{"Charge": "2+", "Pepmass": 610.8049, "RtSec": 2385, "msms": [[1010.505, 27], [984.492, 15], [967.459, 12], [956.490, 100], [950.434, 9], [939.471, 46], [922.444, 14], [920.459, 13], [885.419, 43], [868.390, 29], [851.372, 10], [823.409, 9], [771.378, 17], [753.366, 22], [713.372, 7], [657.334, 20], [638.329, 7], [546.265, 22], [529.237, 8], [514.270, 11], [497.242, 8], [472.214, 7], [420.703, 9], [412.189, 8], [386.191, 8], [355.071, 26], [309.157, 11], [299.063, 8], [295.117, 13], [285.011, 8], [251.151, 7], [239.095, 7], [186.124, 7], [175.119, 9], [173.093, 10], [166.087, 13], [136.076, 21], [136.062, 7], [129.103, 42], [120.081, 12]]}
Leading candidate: AERDGKNNVAF
Assignment confidence: 0.99
Other contenders: none close
Modified residues: none; Elemental formula: C51H81N17O18; Monoisotopic mass: 1219.5945 Da; Backbone bonds with an ion: 7 of 10; Source protein: Coatomer subunit beta' (COPB2, P35606); Residues: 719-729; Measured neutral mass: 1219.595 Da; Order not fixed by the main ion series: A1-D4
Peak annotations:
m/z 120.081: imm. F
m/z 166.087: y1
m/z 173.093: a2
m/z 386.191: b7++
m/z 472.214: b4
m/z 529.237: b5
m/z 657.334: b6
m/z 753.366: b7-H2O
m/z 771.378: b7
m/z 868.390: b8-NH3
m/z 885.419: b8
m/z 956.490: a9
m/z 967.459: b9-NH3
m/z 984.492: b9

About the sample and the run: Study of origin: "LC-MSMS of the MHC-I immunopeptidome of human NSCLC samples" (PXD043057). Biological source: Homo sapiens. The peptides under study were measured in the absence of a protease digestion step. Instrument used: orbitrap.